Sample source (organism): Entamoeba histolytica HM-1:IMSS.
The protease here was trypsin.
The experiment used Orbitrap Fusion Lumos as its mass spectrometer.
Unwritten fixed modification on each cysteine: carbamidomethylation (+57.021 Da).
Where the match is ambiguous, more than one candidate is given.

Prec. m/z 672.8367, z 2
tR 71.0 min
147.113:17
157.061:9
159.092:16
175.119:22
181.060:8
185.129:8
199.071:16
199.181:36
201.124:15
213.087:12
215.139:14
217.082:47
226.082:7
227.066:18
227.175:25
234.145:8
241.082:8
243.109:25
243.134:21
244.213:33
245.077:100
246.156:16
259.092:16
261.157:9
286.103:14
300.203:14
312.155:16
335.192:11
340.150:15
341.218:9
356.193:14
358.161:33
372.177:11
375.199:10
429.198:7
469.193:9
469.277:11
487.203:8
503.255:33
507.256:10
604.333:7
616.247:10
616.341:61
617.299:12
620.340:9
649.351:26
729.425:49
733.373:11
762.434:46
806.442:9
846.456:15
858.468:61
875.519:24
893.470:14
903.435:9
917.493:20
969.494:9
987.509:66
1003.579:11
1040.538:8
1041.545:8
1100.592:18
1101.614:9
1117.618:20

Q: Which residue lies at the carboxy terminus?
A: That is arginine (R).

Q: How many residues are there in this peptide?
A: The peptide has 11 residues.

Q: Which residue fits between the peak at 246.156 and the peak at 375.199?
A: With a residue mass of 129.043, glutamate (E) matches the gap of 129.043.

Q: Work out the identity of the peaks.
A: 175.12 y1 +R | 246.16 y2 +A | 375.20 y3 +E | 503.26 y4 +Q | 616.34 y5 +I | 729.43 y6 +I | 858.47 y7 +E | 987.51 y8 +E | 1100.59 y9 +I | 245.08 b2 +ED | 358.16 b3 +I | 487.20 b4 +E | 616.25 b5 +E | 969.49 y8-H2O | 227.07 b2-H2O | 340.15 b3-H2O | 469.19 b4-H2O | 217.08 a2 | 199.18 int(II-CO) | 215.14 int(IE-CO) | 227.18 int(II) | 241.08 int(EE-H2O) | 243.13 int(IE) | 259.09 int(EE) | 372.18 int(IEE)

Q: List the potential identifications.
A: EDIEEIIQEAR, firm
Likely interfering peptide: DELAAIETELNK (2+, m/z 673.35): 147.11 y1 | 261.16 y2 | 429.20 b4 | 604.33 y5 | 733.37 y6 | 846.46 y7 | 917.49 y8 | 1101.61 y10